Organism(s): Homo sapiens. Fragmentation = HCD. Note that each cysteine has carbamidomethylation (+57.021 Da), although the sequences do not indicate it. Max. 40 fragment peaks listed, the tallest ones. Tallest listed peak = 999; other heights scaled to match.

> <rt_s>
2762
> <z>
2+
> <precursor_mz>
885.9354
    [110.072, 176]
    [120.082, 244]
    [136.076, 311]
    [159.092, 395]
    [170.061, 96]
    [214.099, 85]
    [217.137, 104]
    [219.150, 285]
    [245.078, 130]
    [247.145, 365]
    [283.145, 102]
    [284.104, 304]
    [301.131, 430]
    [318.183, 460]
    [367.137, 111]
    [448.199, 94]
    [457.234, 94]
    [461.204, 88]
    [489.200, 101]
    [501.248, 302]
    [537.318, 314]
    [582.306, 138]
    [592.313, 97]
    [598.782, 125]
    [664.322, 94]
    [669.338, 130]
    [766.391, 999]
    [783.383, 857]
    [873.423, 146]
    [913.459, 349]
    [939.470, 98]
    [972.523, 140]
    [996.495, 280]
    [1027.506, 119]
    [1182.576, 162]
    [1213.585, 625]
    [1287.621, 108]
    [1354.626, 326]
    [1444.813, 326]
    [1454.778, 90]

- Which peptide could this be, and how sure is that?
  FVAVGDWGGVPNAPFHT
Match confidence: very high

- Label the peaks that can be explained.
  110.072 is imm H, 120.082 is imm F, 159.092 is imm W, 219.150 is a2, 247.145 is b2, 301.131 is internal-WGG, 318.183 is b3, 501.248 is y4, 664.322 is internal-PNAPFH, 783.383 is y7, 939.470 is y9, 996.495 is y10, 1182.576 is y11, 1354.626 is y13